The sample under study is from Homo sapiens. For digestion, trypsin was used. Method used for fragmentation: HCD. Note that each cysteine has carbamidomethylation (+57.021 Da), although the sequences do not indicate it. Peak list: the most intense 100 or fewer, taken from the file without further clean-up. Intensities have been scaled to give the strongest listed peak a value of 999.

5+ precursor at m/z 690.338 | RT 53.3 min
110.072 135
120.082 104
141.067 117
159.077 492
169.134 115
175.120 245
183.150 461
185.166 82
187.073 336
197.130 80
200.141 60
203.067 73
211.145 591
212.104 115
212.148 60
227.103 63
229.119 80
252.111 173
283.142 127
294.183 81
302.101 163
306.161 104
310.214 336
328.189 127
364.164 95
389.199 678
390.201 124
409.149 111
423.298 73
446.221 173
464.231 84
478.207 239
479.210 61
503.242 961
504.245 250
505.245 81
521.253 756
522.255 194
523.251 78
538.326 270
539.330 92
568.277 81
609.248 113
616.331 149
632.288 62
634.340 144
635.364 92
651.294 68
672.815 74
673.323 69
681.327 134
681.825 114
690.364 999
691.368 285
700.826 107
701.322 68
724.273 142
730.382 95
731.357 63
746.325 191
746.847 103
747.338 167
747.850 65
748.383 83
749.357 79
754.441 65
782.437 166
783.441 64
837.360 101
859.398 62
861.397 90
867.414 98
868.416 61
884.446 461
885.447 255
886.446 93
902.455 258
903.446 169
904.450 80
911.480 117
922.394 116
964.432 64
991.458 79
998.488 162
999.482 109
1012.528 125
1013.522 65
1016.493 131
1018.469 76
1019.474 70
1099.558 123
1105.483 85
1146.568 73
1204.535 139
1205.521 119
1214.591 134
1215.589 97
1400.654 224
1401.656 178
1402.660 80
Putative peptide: DADSTEFRPNAPVPLVIDMPEHNPGNLGGTMR - almost certain, 99%
Protein's organism: Homo sapiens; Precursor neutral mass: 3446.654 Da; Residues the ladder does not order: D1-A2, S4-R8, P9-A11, L15-H22, P24-G25, G29-T30
Ion assignments: 110.072 imm. H | 120.082 imm. F | 159.077 a2 | 169.134 int(PV-CO) | 175.120 y1 | 183.150 int(PL-CO) | 187.073 b2 | 197.130 int(PV) | 203.067 int(DS) | 211.145 int(PL) | 212.104 int(PN) | 212.148 int(PL) M+1 | 227.103 int(PE) | 229.119 int(ID) | 252.111 int(HN) | 283.142 int(PNA) | 294.183 int(PVP) | 302.101 b3 | 306.161 y2 | 310.214 int(VPL) | 328.189 int(VID) | 364.164 int(PEH) | 389.199 y3-H2O | 390.201 y3-H2O M+1 | 423.298 int(PLVI) | 446.221 y4-H2O | 464.231 y4 | 478.207 int(PEHN) | 479.210 int(PEHN) M+1 | 503.242 y5-H2O | 504.245 y5-H2O M+1 | 505.245 y5-H2O M+2 | 521.253 y5 | 522.255 y5 M+1 | 538.326 int(PLVID) | 539.330 int(PLVID) M+1 | 568.277 y11-H2O++ | 616.331 y6-H2O | 634.340 y6 | 651.294 b12++ | 681.327 y13-H2O++ | 681.825 y13-H2O++ M+1 | 700.826 b13++ | 701.322 b13++ M+1 | 731.357 y7-NH3 | 746.847 y14-H2O++ | 747.338 y14-NH3++ | 748.383 y7 | 749.357 b14++ | 861.397 y16-NH3++ | 884.446 y9-H2O | 885.447 y9-H2O M+1 | 886.446 y9-H2O M+2 | 902.455 y9 | 922.394 b8 | 998.488 y10-H2O | 1016.493 y10 | 1204.535 b11 | 1400.654 b13 | 1401.656 b13 M+1 | 1402.660 b13 M+2